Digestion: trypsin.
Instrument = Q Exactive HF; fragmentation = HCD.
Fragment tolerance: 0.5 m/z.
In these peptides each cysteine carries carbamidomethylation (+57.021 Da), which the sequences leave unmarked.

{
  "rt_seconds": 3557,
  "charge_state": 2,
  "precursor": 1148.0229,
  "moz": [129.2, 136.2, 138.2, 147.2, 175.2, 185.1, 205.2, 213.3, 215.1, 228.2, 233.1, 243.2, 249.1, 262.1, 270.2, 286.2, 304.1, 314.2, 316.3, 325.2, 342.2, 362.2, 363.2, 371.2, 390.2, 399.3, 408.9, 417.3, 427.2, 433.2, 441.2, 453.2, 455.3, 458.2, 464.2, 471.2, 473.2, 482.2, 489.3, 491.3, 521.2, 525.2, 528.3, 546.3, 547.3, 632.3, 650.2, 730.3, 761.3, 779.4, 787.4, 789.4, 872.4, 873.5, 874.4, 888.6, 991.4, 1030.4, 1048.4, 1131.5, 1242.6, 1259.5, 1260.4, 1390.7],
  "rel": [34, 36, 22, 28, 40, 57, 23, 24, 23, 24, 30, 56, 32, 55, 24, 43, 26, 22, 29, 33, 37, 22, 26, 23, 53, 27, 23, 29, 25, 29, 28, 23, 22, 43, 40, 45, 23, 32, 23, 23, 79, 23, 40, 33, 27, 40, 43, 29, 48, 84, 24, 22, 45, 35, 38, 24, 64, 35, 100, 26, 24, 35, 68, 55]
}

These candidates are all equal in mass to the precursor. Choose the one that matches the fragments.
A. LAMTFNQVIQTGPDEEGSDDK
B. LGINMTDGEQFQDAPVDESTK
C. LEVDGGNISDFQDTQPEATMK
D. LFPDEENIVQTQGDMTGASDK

Answer: A
Matches among the b and y ions: 12 for A, 2 for B, 4 for C and 3 for D.

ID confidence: very high
Peak labels: 147.2 y1; 185.1 b2; 262.1 y2; 316.3 b3; 399.3 b4-H2O; 417.3 b4; 464.2 y4; 521.2 y5; 546.3 b5-H2O; 650.2 y6; 779.4 y7; 789.4 b7-NH3; 888.6 b8-NH3; 991.4 y9; 1048.4 y10; 1131.5 y11-H2O; 1390.7 y13